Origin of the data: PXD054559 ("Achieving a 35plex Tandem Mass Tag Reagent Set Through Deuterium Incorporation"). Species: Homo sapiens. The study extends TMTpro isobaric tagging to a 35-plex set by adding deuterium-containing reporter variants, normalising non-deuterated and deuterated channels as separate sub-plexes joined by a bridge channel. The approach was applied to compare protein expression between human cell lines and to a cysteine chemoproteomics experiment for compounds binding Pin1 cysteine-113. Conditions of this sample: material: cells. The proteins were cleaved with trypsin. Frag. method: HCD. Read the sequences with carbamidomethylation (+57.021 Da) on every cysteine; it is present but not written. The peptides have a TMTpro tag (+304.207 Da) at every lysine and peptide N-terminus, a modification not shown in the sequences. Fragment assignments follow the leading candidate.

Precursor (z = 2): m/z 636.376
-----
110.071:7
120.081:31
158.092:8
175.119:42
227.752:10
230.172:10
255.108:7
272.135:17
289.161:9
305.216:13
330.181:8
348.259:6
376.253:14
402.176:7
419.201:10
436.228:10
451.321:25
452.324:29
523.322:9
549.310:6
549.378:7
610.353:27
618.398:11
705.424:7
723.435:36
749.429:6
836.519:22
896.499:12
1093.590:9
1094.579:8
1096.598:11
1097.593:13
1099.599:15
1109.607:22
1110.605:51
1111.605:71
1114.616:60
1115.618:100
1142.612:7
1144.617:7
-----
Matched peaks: y1 +R at 175.119 | y2 +N at 289.161 | y3 +F at 436.228 | y4 +L at 549.310 | y6 +SI at 749.429 | y7 +F at 896.499 | b1 +A at 376.253 | b2 +F at 523.322 | b3 +S at 610.353 | b4 +I at 723.435 | b5 +L at 836.519 | y1-NH3 at 158.092 | y2-NH3 at 272.135 | y3-NH3 at 419.201 | b4-H2O at 705.424 | a1 at 348.259 | F immonium at 120.081 | cleaved tag at 305.216
Leading candidate: AFSILFNR, probability 0.99
Modified residues: only the fixed ones; Calculated mass: 1270.7358 Da; Backbone bonds with an ion: 7 of 7; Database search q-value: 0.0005; Protein: Cytosolic phospholipase A2 (PLA2G4A, P47712); Protein positions: 396-403; Organism: Homo sapiens; Precursor neutral mass: 1270.737 Da; Peptide ends: one end was not made by the enzyme; Order not shown by the fragments: none